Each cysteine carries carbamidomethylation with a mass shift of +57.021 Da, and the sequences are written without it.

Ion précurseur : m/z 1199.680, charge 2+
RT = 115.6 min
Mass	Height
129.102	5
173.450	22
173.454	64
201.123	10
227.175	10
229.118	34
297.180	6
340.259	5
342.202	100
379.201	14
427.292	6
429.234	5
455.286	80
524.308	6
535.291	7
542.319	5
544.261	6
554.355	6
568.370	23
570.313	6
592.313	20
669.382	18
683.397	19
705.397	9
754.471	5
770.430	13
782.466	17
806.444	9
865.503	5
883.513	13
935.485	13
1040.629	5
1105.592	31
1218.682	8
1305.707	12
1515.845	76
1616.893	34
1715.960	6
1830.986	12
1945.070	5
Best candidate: DILLLDVTPLSLGIETLGGVMTK, probability 0.99
Modified residues: none | Share of listed intensity explained: 79% | Backbone bonds with an ion: 16 of 22 | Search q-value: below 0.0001 | Protein: Chaperone protein DnaK (dnaK, A0AA86AMD5) | Location: 382-404 | Observed mass: 2397.345 Da
Peaks accounted for: y1-H2O = 129.102, a2 = 201.123, internal IL = 227.175, b2 = 229.118, internal ILL = 340.259, b3 = 342.202, y3 = 379.201, a4 = 427.292, internal LDVT = 429.234, b4 = 455.286, y5 = 535.291, b5 = 568.370, y6 = 592.313, b6 = 683.397, y7 = 705.397, a7 = 754.471, b7 = 782.466, y8 = 806.444, b8-H2O = 865.503, b8 = 883.513, y9 = 935.485, y11 = 1105.592, y12 = 1218.682, y13 = 1305.707, y15 = 1515.845, y16 = 1616.893, y17 = 1715.960, y18 = 1830.986

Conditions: The study's record names Sulfurospirillum multivorans and Sulfurospirillum cavolei NBRC 109482. Digestion was done with trypsin. Instrument: Orbitrap Fusion, HCD.